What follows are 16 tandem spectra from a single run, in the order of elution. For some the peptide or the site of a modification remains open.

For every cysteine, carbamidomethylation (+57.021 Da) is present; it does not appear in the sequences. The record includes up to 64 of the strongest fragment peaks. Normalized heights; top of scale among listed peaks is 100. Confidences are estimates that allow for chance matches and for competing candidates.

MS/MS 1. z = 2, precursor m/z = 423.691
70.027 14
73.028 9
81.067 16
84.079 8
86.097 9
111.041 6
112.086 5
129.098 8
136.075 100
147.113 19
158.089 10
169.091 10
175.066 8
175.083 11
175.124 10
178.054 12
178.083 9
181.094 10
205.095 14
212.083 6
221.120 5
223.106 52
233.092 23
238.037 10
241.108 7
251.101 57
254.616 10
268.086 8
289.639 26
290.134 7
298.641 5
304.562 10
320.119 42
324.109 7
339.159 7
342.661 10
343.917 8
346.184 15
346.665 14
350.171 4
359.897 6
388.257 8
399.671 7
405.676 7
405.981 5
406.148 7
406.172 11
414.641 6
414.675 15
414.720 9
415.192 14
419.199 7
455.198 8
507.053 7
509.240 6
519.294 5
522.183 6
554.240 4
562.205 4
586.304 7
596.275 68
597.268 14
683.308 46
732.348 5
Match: YSSYGGGR, probability 95%
Bonds covered: 4 of 7 | Residues whose order the peaks leave open: G5-R8
Fragment ions: y4 346.184, y5 +Y 509.240, y6 +S 596.275, y6^2 298.641, y7 +S 683.308, b2 +YS 251.101, y1-NH3 158.089, y6-H2O^2 289.639, b2-H2O 233.092, b3-H2O 320.119, a2 223.106, imm. R-NH3 112.086, imm. Y 136.075

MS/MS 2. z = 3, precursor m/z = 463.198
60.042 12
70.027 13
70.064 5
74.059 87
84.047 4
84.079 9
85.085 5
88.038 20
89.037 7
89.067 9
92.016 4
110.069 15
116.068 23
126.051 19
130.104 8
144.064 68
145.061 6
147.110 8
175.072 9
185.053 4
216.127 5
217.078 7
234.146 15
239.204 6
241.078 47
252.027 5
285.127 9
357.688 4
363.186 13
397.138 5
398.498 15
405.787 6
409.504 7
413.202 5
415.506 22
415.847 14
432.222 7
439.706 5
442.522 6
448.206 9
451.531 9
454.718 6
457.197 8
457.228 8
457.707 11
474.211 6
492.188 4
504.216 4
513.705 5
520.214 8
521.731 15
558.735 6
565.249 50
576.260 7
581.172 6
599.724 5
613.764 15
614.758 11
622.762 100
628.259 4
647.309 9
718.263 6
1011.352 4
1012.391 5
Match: [+42.0106]-TDSEEHHFESK, probability 98%
Bonds covered: 7 of 10 | Residues whose order the peaks leave open: E4-H6, H7-F8
Fragment ions: y1 +K 147.110, y1^2 74.059, y2 +S 234.146, y3 +E 363.186, y5 +HF 647.309, y8^2 +EEH 521.731, y9^2 +S 565.249, y10^2 +D 622.762, y10^3 415.506, b1 +[+42.0106]-T 144.064, y7-H2O^2 448.206, y10-H2O^2 613.764, b2-H2O 241.078, a1 116.068, parent-H2O^3 457.197, imm. K-NH3 84.079, imm. D 88.038, imm. H 110.069

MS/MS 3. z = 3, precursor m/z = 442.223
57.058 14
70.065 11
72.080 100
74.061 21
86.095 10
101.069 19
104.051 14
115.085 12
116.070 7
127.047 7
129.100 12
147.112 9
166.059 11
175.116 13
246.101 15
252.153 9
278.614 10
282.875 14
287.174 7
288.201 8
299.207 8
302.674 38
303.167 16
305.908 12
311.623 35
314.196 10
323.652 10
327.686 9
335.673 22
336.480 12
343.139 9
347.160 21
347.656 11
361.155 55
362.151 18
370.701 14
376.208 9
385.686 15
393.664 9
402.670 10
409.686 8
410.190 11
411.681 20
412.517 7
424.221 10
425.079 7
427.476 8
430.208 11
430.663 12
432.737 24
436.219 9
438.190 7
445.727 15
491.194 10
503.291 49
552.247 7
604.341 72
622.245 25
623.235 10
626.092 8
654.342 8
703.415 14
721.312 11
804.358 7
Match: SHHEMVTSQIR, probability 90%
Bonds covered: 7 of 10 | Residues whose order the peaks leave open: S1-H3, S8-Q9
Fragment ions: y1 +R 175.116, y2 +I 288.201, y4 +SQ 503.291, y4^2 252.153, y5 +T 604.341, y5^2 302.674, y6 +V 703.415, b3 +SHH 362.151, b4 +E 491.194, b4^2 246.101, b5 +M 622.245, b5^2 311.623, b6 +V 721.312, b6^2 361.155, b7^2 +T 411.681, b7-H2O 804.358, b7-H2O^2 402.670, parent-H2O^3 436.219, imm. V 72.080, imm. T 74.061, imm. L/I 86.095, imm. M 104.051

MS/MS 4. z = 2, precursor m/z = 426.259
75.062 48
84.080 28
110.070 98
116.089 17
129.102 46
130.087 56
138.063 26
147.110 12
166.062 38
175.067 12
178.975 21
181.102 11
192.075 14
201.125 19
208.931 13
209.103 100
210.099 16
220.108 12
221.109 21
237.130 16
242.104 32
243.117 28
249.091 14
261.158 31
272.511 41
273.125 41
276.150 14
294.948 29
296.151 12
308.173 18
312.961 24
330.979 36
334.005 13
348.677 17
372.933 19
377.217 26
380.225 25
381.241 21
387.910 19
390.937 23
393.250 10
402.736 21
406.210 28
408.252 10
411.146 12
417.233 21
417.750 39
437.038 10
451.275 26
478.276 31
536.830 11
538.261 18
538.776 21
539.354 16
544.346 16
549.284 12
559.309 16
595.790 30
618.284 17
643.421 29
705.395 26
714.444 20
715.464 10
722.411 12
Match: HAVLGLNK, probability 99%
Bonds covered: 6 of 7 | Residues whose order the peaks leave open: L4-G5
Fragment ions: y2 +NK 261.158, y5 +LGL 544.346, y6 +V 643.421, y7 +A 714.444, b2 +HA 209.103, b3 +V 308.173, b5 +LG 478.276, b7 +LN 705.395, y1-H2O 129.102, y1-NH3 130.087, parent-NH3^2 417.750, imm. K-NH3 84.080, imm. H 110.070

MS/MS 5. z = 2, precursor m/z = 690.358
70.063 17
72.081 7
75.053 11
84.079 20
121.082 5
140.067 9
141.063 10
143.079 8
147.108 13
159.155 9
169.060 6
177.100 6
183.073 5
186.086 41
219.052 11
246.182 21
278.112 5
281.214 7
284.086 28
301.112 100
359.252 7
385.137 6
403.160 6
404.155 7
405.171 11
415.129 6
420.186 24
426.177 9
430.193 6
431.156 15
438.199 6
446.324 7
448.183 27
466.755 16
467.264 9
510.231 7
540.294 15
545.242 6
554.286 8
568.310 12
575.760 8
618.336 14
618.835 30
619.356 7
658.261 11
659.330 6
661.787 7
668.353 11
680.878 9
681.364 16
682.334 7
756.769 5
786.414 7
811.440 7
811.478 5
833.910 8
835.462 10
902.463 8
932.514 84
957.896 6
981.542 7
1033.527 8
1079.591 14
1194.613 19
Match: GQDFPAQNYIVK, probability 90%
Bonds covered: 5 of 11 | Residues whose order the peaks leave open: G1-Q2, A6-I10, V11-K12
Fragment ions: y2 +VK 246.182, y7 835.462, y8 +P 932.514, y8^2 466.755, y9 +F 1079.591, y9^2 540.294, y10 +D 1194.613, b2 +GQ 186.086, b3 +D 301.112, b4 +F 448.183, b5 +P 545.242, y5-NH3 619.356, b2-NH3 169.060, b3-NH3 284.086, b4-NH3 431.156, a4 420.186, int NY 278.112, imm. P 70.063, imm. V 72.081, imm. K-NH3 84.079

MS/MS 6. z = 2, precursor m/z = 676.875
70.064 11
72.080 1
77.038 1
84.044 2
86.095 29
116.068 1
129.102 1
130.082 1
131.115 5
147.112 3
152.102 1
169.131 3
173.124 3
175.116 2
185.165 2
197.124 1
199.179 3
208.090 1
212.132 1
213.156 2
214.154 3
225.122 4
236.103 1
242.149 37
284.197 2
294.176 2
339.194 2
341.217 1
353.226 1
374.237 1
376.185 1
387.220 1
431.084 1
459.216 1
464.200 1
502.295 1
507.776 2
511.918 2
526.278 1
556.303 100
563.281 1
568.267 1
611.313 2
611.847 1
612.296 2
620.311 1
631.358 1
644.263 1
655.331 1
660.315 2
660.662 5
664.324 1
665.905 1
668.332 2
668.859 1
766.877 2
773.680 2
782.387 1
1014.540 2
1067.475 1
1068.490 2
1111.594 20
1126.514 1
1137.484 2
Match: IQPPVESLDQVK, probability 90%
Bonds covered: 4 of 11 | Residues whose order the peaks leave open: I1-Q2, P4-D9, Q10-V11
Fragment ions: y1 +K 147.112, y3 +QV 374.237, y9 1014.540, y9^2 507.776, y10 +P 1111.594, y10^2 556.303, b2 +IQ 242.149, y1-H2O 129.102, b2-NH3 225.122, a2 214.154, imm. P 70.064, imm. V 72.080, imm. E-H2O 84.044, imm. L/I 86.095

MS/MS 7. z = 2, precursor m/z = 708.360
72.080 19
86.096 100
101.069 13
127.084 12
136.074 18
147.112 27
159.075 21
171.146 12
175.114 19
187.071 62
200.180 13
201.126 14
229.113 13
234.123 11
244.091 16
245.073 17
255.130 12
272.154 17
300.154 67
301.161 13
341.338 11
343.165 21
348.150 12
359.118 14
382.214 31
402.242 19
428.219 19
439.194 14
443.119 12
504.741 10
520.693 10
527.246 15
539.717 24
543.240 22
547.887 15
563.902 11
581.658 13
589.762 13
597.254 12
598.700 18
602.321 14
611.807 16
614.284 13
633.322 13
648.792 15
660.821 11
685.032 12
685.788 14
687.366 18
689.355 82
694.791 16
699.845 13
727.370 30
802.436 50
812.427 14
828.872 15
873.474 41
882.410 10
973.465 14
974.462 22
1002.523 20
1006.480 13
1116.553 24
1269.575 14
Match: DALNEALSAEVQR, probability 99%
Bonds covered: 8 of 12 | Residues whose order the peaks leave open: D1-A2, A9-E10, V11-R13
Fragment ions: y3 +VQR 402.242, y5 +AE 602.321, y6 +S 689.355, y7 +L 802.436, y8 +A 873.474, y9 +E 1002.523, y10 +N 1116.553, b2 +DA 187.071, b3 +L 300.154, b5 +NE 543.240, b6 +A 614.284, b7 +L 727.370, b6-NH3 597.254, a2 159.075, parent-NH3^2 699.845, int NE 244.091, imm. V 72.080, imm. L/I 86.096, imm. Q 101.069

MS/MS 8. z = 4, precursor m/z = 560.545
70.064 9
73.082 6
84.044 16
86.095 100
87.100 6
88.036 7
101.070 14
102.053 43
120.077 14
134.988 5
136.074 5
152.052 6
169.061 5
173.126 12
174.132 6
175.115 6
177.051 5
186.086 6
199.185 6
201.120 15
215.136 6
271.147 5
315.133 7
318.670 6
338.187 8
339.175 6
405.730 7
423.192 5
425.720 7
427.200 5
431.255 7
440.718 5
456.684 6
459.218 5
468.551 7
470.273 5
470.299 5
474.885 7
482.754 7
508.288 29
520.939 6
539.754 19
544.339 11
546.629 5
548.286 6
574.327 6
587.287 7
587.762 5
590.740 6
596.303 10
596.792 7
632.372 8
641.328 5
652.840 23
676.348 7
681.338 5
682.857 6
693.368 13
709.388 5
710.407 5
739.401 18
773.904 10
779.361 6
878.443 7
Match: EVHYNQHGLLLLEGQGIYR, probability 90%
Bonds covered: 8 of 18 | Residues whose order the peaks leave open: E1-L9, G14-Q15, G16-I17
Fragment ions: y1 +R 175.115, y2 +Y 338.187, y4 +GI 508.288, y6 +GQ 693.368, b9^2 539.754, b10^2 +L 596.303, b11^2 +L 652.840, b12^2 +L 709.388, b13^2 +E 773.904, y6-NH3 676.348, b10-H2O^2 587.287, a1 102.053, a2 201.120, int GQ 186.086, imm. E-H2O 84.044, imm. L/I 86.095, imm. Q 101.070, imm. Y 136.074, imm. L/I 13C 87.100

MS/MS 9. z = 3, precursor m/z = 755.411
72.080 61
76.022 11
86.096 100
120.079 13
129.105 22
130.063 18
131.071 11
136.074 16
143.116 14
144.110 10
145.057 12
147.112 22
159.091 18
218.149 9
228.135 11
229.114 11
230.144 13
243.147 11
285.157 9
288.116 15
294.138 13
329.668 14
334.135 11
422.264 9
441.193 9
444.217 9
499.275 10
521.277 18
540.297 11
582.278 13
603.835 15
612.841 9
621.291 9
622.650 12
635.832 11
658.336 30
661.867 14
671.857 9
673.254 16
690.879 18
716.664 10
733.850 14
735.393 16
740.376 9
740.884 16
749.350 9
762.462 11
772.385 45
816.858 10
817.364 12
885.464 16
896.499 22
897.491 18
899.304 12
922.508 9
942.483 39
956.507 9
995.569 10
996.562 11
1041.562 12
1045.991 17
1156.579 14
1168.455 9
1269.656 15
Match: GSWIKPGAVVIDVGINPVEDAK, probability 99%
Bonds covered: 12 of 21 | Residues whose order the peaks leave open: G1-S2, W3-I4, K5-V9, P17-D20
Fragment ions: y1 +K 147.112, y2 +A 218.149, y6 658.336, y6^2 329.668, y7 +N 772.385, y8 +I 885.464, y9 +G 942.483, y10 +V 1041.562, y10^2 521.277, y11 +D 1156.579, y12 +I 1269.656, b2 +GS 145.057, b4 +WI 444.217, b9 896.499, b10 +V 995.569, b13^2 +IDV 661.867, b12-NH3^2 603.835, int PVED 441.193, imm. V 72.080, imm. L/I 86.096, imm. W 159.091

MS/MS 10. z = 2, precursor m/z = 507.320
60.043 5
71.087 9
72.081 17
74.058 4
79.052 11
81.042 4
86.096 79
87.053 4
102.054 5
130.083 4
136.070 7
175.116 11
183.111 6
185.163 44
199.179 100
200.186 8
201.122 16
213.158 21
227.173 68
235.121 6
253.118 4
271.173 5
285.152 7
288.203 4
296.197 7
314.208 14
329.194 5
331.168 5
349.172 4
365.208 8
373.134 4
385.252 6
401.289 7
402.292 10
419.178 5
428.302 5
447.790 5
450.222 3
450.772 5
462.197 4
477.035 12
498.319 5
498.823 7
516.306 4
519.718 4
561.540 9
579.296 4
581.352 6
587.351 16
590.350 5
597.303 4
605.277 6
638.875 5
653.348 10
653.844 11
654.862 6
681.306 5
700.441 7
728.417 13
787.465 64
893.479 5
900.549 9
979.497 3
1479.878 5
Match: IISIADLIR, probability 99%
Bonds covered: 8 of 8 | Residues whose order the peaks leave open: none
Fragment ions: y1 +R 175.116, y2 +I 288.203, y3 +L 401.289, y4 +D 516.306, y5 +A 587.351, y6 +I 700.441, y7 +S 787.465, y8 +I 900.549, y8^2 450.772, b2 +II 227.173, b3 +S 314.208, b5 +IA 498.319, y2-NH3 271.173, b3-H2O 296.197, a2 199.179, int IS-H2O 183.111, int IS 201.122, imm. S 60.043, imm. L/I 86.096

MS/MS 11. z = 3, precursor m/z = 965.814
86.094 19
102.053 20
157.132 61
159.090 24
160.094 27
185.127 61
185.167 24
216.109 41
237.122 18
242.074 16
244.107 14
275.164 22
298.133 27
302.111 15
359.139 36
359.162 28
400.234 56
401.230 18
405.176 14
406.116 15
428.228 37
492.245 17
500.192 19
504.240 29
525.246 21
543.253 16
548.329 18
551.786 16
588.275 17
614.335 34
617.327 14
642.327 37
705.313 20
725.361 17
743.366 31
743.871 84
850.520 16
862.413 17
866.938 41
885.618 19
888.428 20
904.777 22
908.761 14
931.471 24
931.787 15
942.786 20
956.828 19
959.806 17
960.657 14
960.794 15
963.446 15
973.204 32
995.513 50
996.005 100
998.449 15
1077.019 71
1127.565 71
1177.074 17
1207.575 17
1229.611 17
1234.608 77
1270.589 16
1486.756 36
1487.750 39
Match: ALGWDVTYGAEFVPSAEDHYTVIVQK, probability 90%
Bonds covered: 11 of 25 | Residues whose order the peaks leave open: A1-L2, G3-W4, F12-V13, P14-E17, D18-K26
Fragment ions: y9^2 551.786, y13 1486.756, y13^2 743.871, y15^2 +FV 866.938, y16^2 +E 931.471, y18^2 +GA 995.513, y19^2 +Y 1077.019, y20^2 +T 1127.565, y21^2 +V 1177.074, y22^2 +D 1234.608, b2 +AL 185.127, b4 +GW 428.228, b5 +D 543.253, b6 +V 642.327, b7 +T 743.366, b9 +YG 963.446, b5-H2O 525.246, b7-H2O 725.361, b8-H2O 888.428, a2 157.132, a4 400.234, parent-H2O^3 959.806, int GW 244.107, int WD 302.111, int GAEF 405.176, imm. L/I 86.094, imm. E 102.053, imm. W 159.090, y13 13C 1487.750

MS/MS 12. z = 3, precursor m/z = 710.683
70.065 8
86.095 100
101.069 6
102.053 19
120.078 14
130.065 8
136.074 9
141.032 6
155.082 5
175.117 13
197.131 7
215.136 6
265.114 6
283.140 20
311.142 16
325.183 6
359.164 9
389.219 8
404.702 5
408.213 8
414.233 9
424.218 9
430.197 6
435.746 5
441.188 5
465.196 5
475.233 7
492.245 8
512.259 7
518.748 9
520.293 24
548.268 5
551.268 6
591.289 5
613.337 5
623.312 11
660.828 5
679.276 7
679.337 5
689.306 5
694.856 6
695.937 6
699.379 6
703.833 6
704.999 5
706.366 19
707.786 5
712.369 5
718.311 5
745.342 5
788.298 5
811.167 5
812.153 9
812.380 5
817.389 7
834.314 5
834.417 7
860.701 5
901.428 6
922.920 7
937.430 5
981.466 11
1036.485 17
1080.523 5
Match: YFLQATQELSDQWTLMR, probability 99%
Bonds covered: 11 of 16 | Residues whose order the peaks leave open: Y1-F2, Q4-A5, Q7-E8, T14-M16
Fragment ions: y1 +R 175.117, y4 +TLM 520.293, y5 +W 706.366, y6 +Q 834.417, y7^2 +D 475.233, y8 +S 1036.485, y8^2 518.748, y11^2 +QEL 703.833, b2 +YF 311.142, b3 +L 424.218, b5 +QA 623.312, b8 +TQE 981.466, y6-NH3 817.389, a2 283.140, parent-NH3^3 704.999, int FLQ 389.219, int LQAT 414.233, imm. L/I 86.095, imm. Q 101.069, imm. E 102.053, imm. F 120.078, imm. Y 136.074

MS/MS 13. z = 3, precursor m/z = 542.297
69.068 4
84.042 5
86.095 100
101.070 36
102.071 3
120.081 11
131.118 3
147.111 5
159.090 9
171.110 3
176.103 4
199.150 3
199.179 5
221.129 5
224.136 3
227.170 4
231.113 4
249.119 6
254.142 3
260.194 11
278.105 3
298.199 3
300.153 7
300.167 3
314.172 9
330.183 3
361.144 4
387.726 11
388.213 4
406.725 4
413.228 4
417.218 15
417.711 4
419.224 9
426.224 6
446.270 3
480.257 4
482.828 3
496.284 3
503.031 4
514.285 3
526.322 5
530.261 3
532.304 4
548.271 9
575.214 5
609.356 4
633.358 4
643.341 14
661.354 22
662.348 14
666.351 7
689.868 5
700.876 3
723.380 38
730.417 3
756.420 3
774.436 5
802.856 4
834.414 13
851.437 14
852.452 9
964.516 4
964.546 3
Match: FTVAELIQGGYWLK, probability 99%
Bonds covered: 10 of 13 | Residues whose order the peaks leave open: F1-T2, V3-A4, G10-Y11
Fragment ions: y1 +K 147.111, y2 +L 260.194, y3 +W 446.270, y5 +GY 666.351, y6 +G 723.380, y7 +Q 851.437, y7^2 426.224, y8 +I 964.516, b2 +FT 249.119, b4 +VA 419.224, b5 +E 548.271, b6 +L 661.354, b7 +I 774.436, y7-NH3 834.414, y7-NH3^2 417.711, b2-H2O 231.113, b3-H2O 330.183, b5-H2O 530.261, b6-H2O 643.341, b7-H2O 756.420, a2 221.129, a6 633.358, int VA 171.110, int VAE 300.153, int WL 300.167, imm. L/I 86.095, imm. Q 101.070, imm. F 120.081, imm. W 159.090

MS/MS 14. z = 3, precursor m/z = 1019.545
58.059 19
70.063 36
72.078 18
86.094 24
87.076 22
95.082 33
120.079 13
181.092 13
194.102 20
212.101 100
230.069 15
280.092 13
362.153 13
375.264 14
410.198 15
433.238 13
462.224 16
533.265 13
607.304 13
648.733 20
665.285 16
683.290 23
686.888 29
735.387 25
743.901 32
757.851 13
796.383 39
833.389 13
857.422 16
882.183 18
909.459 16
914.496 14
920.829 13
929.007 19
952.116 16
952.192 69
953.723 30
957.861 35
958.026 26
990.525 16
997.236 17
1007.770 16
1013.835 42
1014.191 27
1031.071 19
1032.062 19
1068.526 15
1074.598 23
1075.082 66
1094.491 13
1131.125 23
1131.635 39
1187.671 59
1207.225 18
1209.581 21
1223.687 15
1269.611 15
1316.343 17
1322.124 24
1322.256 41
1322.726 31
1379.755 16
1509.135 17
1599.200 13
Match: SDPNPTALLSFGGTVLNVRPSPVVAAFSSR, probability 90%
Bonds covered: 9 of 29 | Residues whose order the peaks leave open: S1-D2, P3-N4, P5-A7, F11-G12, G13-L16, V18-R30
Fragment ions: y13^2 686.888, y14^2 +N 743.901, y18^2 929.007, y20^2 +FG 1031.071, y21^2 +S 1074.598, y22^2 +L 1131.125, y23^2 +L 1187.671, y26^2 +PTA 1322.256, y28^3 +PN 952.192, b7 683.290, b8 +L 796.383, b9 +L 909.459, y14-NH3^2 735.387, b7-H2O 665.285, imm. P 70.063, imm. V 72.078, imm. L/I 86.094, imm. F 120.079, y22^2 13C 1131.635

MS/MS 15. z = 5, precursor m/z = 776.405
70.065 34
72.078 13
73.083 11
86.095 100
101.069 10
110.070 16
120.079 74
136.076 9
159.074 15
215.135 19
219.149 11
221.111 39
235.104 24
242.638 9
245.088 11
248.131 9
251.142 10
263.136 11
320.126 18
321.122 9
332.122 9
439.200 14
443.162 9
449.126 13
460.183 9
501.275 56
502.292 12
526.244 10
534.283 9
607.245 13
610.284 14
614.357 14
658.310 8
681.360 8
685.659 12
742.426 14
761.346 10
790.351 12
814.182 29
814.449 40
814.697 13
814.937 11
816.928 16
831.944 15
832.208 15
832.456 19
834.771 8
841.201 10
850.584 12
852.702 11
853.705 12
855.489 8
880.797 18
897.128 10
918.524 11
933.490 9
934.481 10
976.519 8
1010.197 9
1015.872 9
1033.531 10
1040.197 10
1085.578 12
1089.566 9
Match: FGDFSAPLDEALIHVSLDLSGRPHLGYDLQIPTQR, probability 60%
Fragment ions: y4 501.275, y4^2 251.142, y5 +I 614.357, y6 +Q 742.426, y7 +L 855.489, y18^2 1033.531, y22^3 834.771, b3 +FGD 320.126, b6-H2O 607.245, int PLDEA 526.244, imm. P 70.065, imm. V 72.078, imm. L/I 86.095, imm. Q 101.069, imm. H 110.070, imm. F 120.079, imm. Y 136.076

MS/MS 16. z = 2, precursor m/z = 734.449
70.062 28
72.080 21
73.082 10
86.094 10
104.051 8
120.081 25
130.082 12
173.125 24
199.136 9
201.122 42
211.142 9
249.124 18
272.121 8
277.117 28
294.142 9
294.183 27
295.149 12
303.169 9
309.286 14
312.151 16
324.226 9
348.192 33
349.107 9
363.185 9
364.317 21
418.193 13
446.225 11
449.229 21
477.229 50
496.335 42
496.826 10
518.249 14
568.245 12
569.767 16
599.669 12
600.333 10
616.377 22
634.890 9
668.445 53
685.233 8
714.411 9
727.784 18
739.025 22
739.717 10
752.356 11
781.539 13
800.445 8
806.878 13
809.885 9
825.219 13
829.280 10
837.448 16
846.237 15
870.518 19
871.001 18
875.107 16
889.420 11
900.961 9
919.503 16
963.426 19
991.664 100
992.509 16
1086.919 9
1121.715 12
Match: SIFEPLLPLILGR, probability 90%
Bonds covered: 5 of 12 | Residues whose order the peaks leave open: S1-I2, P5-L6, P8-R13
Fragment ions: y6 668.445, y7 +L 781.539, y9 +PL 991.664, y9^2 496.335, b2 +SI 201.122, b3 +F 348.192, b4 +E 477.229, b7 +PLL 800.445, a2 173.125, int PLL 324.226, imm. P 70.062, imm. L/I 86.094, imm. F 120.081

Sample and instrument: The sample is from Morus alba. The sample: material: suspension culture cells; extract: total protein, phenol extraction, tryptic digest. The proteins were cleaved with trypsin. MS/MS on 6550 iFunnel Q-TOF LC/MS, fragmentation by CID.